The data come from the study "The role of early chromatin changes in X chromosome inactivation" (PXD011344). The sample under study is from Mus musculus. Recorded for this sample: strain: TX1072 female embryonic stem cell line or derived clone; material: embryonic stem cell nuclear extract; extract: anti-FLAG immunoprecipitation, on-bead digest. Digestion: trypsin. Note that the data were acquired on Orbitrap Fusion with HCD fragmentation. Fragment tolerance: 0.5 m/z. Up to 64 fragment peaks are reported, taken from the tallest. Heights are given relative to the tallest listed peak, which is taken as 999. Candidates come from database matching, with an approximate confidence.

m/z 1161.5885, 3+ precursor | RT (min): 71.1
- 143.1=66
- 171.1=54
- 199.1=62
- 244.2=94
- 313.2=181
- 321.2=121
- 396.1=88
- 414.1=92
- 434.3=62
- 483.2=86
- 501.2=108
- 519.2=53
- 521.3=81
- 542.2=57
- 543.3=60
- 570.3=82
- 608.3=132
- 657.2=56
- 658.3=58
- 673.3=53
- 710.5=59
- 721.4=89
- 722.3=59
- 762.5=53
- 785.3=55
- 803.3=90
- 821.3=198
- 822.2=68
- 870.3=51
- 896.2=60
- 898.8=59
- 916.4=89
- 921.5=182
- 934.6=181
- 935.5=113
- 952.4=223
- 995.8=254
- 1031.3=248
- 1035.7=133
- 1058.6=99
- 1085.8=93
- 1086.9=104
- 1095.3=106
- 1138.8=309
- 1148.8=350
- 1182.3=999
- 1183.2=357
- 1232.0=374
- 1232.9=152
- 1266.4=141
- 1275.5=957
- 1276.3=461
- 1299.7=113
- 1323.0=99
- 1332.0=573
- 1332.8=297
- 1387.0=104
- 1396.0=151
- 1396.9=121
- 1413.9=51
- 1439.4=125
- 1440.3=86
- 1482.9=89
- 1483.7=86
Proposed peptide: AATSTSSSQLSVSSQASSSSTQLQLHSLLSSISSK, probability 99%
Formula: C142H244N42O59
Calculated monoisotopic mass: 3481.7384 Da
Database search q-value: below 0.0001
Protein match: Inactive tyrosine-protein kinase PRAG1 (Prag1, Q571I4)
Protein positions: 892-926
Species: Mus musculus
Neutral mass: 3481.744 Da
Interpreted peaks:
1182.3	y23++
1275.5	y25++
1332.0	y26++
1232.0	y24++
1138.8	y22++
995.8	y19++
1031.3	y20++
952.4	y18++
821.3	b9
921.5	y9
934.6	b10
313.2	b4-H2O
1396.0	y27++
1266.4	y25-H2O++
608.3	y6
1439.4	y28++
321.2	y3
1299.7	y12
935.5	b10 isotope
501.2	b6-H2O
1095.3	y21++
1058.6	y10
244.2	b3
414.1	b5-H2O
803.3	b9-H2O
1482.9	y29++
721.4	y7
916.4	b10-H2O
521.3	y5
822.2	b9 isotope
143.1	b2
434.3	y4
519.2	b6